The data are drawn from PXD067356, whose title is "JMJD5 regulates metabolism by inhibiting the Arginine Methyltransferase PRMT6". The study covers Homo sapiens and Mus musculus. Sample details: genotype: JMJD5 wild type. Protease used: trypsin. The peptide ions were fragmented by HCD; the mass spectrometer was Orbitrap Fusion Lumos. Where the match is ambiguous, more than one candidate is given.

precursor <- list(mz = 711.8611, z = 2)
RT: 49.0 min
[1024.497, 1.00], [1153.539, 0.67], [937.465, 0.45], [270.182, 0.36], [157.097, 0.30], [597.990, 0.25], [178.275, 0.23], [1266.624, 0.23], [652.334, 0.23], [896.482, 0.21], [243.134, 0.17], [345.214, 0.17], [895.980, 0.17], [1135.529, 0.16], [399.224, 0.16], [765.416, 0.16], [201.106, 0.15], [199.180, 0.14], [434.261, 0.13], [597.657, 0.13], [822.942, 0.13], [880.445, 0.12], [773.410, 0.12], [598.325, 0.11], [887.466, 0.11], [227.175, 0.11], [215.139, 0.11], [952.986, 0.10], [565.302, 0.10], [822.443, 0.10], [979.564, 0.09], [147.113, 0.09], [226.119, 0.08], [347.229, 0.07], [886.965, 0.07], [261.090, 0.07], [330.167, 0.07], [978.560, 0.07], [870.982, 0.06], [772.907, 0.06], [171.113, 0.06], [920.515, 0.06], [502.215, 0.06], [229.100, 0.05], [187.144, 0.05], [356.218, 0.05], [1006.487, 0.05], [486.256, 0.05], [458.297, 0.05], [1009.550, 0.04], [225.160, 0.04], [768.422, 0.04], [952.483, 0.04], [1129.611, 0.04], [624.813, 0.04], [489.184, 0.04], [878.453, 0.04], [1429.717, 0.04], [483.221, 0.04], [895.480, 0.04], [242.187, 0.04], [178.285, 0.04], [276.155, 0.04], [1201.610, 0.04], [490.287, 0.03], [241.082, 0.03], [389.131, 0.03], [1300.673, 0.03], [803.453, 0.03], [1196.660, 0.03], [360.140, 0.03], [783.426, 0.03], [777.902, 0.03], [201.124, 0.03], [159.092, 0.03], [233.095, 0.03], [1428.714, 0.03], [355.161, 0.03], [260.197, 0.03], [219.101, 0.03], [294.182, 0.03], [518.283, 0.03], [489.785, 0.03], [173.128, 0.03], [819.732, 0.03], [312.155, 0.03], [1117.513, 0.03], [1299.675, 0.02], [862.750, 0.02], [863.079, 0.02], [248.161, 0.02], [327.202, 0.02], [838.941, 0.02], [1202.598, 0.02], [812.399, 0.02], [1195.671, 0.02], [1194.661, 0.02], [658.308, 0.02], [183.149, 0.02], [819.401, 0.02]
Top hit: [+43.0058]-LLESGDLSMSSIK
Probability correct: 0.85
Other contenders: something unlisted (prob. 0.15)
Chemical formula: C59H103N15O23S
Monoisotopic mass: 1421.7072 Da
Precursor mass error: +0.3 ppm
Share of listed intensity explained: 53%
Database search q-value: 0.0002
Source protein: AP-3 complex subunit delta-1 (AP3D1, O14617)
Position in protein: 1061-1073
Organism: Homo sapiens
Precursor neutral mass: 1421.708 Da
Residues the ladder does not order: none
What each peak is: y1 +K (147.113) | y2 +I (260.197) | y3 +S (347.229) | y4 +S (434.261) | y5 +M (565.302) | y6 +S (652.334) | y7 +L (765.416) | y8 +D (880.445) | y9 +G (937.465) | y10 +S (1024.497) | y11 +E (1153.539) | y12 +L (1266.624) | b1 +[+43.0058]-L (157.097) | b2 +L (270.182) | b3 +E (399.224) | b4 +S (486.256) | b6 +GD (658.308) | y10-18 (1006.487) | y11-18 (1135.529) | y12-18^2 (624.813) | a2 (242.187) | LS-28 internal (173.128) | LS internal (201.124) | LE-28 internal (215.139) | LE internal (243.134) | LES-18 internal (312.155) | LES internal (330.167) | ESGD internal (389.131)